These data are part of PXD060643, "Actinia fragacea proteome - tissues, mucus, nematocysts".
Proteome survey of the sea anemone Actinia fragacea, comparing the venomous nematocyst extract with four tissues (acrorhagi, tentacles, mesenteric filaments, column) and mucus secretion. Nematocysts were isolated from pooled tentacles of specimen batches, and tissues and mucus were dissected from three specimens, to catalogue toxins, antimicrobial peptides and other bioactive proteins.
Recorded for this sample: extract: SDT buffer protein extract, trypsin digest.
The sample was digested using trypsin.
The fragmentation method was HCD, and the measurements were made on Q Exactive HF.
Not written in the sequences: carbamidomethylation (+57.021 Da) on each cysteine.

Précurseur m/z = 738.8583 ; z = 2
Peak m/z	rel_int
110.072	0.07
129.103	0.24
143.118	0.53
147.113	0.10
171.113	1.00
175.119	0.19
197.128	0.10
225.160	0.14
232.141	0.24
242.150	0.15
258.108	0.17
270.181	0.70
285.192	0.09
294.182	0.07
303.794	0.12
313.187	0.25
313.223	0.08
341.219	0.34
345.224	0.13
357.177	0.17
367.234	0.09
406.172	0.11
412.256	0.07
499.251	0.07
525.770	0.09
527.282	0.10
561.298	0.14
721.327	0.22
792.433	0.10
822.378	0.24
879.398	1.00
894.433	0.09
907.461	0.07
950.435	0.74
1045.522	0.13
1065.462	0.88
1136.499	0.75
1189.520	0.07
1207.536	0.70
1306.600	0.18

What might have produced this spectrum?
AVVAADAGTCSEIGR (prob. 0.99)

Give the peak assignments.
{"143.12": "a2", "171.11": "b2", "175.12": "y1", "232.14": "y2", "242.15": "int VAA", "258.11": "int AAD", "270.18": "b3", "313.22": "a4", "341.22": "b4", "345.22": "y3", "357.18": "int VAAD", "412.26": "b5", "527.28": "b6", "561.30": "y5", "721.33": "y6", "822.38": "y7", "879.40": "y8", "950.44": "y9", "1065.46": "y10", "1136.50": "y11", "1189.52": "y12-H2O", "1207.54": "y12", "1306.60": "y13"}